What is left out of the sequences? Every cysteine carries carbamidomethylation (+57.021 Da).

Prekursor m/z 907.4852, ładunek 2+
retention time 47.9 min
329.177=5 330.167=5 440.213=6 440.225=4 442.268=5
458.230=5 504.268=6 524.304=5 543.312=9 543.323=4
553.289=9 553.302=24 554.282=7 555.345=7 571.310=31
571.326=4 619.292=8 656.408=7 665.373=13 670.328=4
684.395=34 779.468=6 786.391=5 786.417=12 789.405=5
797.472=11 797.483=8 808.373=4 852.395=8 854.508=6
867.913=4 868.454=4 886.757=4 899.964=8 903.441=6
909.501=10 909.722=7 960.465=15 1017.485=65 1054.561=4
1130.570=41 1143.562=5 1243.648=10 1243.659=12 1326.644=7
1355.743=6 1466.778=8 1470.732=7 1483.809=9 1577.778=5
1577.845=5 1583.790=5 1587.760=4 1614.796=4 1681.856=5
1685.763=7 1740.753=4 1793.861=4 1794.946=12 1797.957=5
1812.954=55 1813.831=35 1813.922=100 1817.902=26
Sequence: ELSQLILGGNGIDEVEK
How sure: 99%
PTMs: none
Chemical formula: C78H132N20O29
Intensity explained: 42%
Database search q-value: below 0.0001
Protein match: T9SS C-terminal target domain-containing protein (D1632_15385, A0A3M7L8L5)
Protein positions: 197-213
Protein's organism: Chryseobacterium nematophagum
Neutral mass: 1812.956 Da
Peak labels: 330.167 = b_3 | 440.213 = b_4-H2O | 442.268 = int. LSQL | 458.230 = b_4 | 504.268 = y_4 | 543.312 = a_5 | 553.302 = b_5-H2O | 554.282 = b_5-NH3 | 571.310 = b_5 | 619.292 = y_5 | 684.395 = b_6 | 779.468 = b_7-H2O | 786.417 = y_15(2+) | 789.405 = y_7 | 797.472 = b_7 | 854.508 = b_8 | 903.441 = y_8 | 960.465 = y_9 | 1017.485 = y_10 | 1130.570 = y_11 | 1243.648 = y_12 | 1466.778 = y_14-H2O

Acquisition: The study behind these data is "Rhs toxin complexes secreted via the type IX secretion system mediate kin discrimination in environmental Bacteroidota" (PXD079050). The sample was taken from Chryseobacterium nematophagum. Experimental condition: material: culture supernatant (secreted proteins); time: overnight culture; extract: TCA precipitation. Proteins were cut into peptides with trypsin. Measured on timsTOF HT.